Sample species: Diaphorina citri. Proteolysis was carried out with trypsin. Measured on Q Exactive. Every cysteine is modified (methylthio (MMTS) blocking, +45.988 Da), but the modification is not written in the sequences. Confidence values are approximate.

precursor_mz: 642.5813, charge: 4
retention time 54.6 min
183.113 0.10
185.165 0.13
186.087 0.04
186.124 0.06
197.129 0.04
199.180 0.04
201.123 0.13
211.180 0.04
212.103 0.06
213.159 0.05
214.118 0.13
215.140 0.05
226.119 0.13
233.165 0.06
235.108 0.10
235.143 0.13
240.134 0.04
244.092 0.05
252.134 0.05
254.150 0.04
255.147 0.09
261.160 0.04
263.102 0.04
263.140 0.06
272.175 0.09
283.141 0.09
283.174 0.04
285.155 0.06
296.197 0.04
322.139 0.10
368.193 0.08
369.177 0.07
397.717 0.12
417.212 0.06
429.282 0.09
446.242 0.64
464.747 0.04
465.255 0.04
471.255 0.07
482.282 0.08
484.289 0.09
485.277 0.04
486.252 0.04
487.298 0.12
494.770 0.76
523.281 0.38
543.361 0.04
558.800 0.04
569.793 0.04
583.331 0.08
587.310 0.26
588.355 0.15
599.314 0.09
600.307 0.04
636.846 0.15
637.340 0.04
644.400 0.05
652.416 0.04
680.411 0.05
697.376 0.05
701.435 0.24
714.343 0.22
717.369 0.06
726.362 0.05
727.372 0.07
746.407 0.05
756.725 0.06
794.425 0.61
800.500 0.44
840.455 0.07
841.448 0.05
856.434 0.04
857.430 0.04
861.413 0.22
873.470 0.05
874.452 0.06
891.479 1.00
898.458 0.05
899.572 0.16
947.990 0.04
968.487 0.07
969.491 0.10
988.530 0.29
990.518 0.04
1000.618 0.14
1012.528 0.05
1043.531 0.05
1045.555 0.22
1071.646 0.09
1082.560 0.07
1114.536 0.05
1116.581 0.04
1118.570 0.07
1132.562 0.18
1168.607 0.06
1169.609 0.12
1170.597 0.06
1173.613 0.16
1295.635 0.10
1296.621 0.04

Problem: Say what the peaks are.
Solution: y4 482.282, y5 583.331, y6 697.376, y7 794.425, y7^2 397.717, y8 891.479, y8^2 446.242, y9 988.530, y9^2 494.770, y10 1045.555, y10^2 523.281, y11 1116.581, y11^2 558.800, y12 1173.613, y12^2 587.310, y13^2 636.846, b5 471.255, b7 599.314, b8 714.343, b9 861.413, b12 1132.562, b13 1295.635, b15^2 726.362, y4-NH3 465.255, y8-H2O 873.470, y8-NH3 874.452, y9-NH3^2 486.252, b3-NH3 226.119, precursor^3 856.434, internal LS-H2O 183.113, internal GAG 186.087, internal GK 186.124, internal LS 201.123, internal PN 212.103, internal FL-CO 233.165, internal AY 235.108, internal YV-CO 235.143, internal DGA 244.092, internal GPP 252.134, internal FL 261.160, internal DF 263.102, internal YV 263.140, internal GAGP 283.141, internal VGAG 285.155, internal SAY 322.139

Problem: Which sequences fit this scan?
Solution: {"GGKLDGADFLSAYVGAGPPPNTGLHR": "confident"}